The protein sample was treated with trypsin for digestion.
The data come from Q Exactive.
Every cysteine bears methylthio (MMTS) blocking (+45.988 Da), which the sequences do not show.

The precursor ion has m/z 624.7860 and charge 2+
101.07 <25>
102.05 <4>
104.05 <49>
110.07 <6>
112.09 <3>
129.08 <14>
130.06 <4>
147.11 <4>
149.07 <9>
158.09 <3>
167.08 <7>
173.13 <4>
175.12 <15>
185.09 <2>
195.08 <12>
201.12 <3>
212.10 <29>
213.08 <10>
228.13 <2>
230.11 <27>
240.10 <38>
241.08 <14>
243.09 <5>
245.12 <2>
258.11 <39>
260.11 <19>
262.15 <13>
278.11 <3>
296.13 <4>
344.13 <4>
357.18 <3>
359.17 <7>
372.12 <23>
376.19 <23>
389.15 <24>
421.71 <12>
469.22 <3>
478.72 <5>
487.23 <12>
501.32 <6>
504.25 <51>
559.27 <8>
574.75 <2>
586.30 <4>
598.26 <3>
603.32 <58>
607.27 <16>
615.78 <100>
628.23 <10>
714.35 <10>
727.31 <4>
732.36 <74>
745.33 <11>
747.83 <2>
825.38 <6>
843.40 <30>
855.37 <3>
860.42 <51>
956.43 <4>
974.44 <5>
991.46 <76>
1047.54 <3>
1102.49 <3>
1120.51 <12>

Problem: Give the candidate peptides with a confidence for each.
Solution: QEMQEVQNSR [99%]

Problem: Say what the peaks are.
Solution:
101.07  a1
102.05  immonium E
104.05  immonium M
112.09  immonium R-NH3
158.09  y1-NH3
175.12  y1
228.13  VQ internal
230.11  a2
240.10  b2-H2O
245.12  y2-NH3
258.11  b2
262.15  y2
357.18  QEV internal
359.17  y3-NH3
372.12  b3-NH3
376.19  y3
389.15  b3
421.71  y7-H2O²⁺
487.23  y4-NH3
504.25  y4
586.30  y5-NH3
603.32  y5
615.78  prec-H2O²⁺
628.23  b5-H2O
714.35  y6-H2O
727.31  b6-H2O
732.36  y6
843.40  y7-NH3
855.37  b7-H2O
860.42  y7
974.44  y8-NH3
991.46  y8
1102.49  y9-H2O
1120.51  y9

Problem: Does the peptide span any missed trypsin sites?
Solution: No missed sites.

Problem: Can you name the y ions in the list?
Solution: y1, y2, y3, y4, y5, y6, y7, y8 and y9.

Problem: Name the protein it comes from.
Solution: Heteroous nuclear ribonucleoprotein A2/B1 (HNRNPA2B1, Q5ZME1), residues 187 to 196.